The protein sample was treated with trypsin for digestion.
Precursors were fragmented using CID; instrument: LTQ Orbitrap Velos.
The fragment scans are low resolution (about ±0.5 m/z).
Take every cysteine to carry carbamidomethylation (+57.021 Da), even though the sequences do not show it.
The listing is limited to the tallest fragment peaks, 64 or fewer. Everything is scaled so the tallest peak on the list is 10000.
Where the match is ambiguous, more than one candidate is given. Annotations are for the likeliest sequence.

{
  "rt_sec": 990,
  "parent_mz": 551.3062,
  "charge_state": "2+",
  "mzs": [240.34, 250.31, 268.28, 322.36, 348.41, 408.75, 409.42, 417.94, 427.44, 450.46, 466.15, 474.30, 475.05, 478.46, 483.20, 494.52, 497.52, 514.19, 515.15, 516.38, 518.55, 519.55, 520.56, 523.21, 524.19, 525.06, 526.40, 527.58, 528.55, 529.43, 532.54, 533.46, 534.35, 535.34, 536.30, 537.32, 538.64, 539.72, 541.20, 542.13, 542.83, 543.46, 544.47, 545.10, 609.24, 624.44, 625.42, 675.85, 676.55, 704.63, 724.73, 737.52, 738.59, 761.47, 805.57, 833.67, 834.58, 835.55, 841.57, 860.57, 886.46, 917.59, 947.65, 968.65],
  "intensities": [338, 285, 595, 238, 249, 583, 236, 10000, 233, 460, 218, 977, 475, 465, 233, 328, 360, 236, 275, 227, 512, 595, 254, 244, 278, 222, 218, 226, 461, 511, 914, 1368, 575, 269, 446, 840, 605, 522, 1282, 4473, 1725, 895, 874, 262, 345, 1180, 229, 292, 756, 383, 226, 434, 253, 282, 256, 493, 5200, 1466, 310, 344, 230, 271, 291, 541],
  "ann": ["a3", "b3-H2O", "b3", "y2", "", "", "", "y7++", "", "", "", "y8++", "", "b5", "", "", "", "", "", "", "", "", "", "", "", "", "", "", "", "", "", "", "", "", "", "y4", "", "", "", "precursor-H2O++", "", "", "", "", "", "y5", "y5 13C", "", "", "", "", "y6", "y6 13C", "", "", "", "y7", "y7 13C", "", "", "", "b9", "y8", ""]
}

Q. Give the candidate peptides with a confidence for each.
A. GPLPLSSQHR(+10)
Estimated probability: 0.99
Lower-ranked matches: none found

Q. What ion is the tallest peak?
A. Assignment for m/z 417.94: y7++, i.e. the last 7 residues (PLSSQHR), charge 2+.

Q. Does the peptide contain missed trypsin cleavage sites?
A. No.

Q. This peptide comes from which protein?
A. Matrin-3 (MATR3, P43243), residues 93 to 102.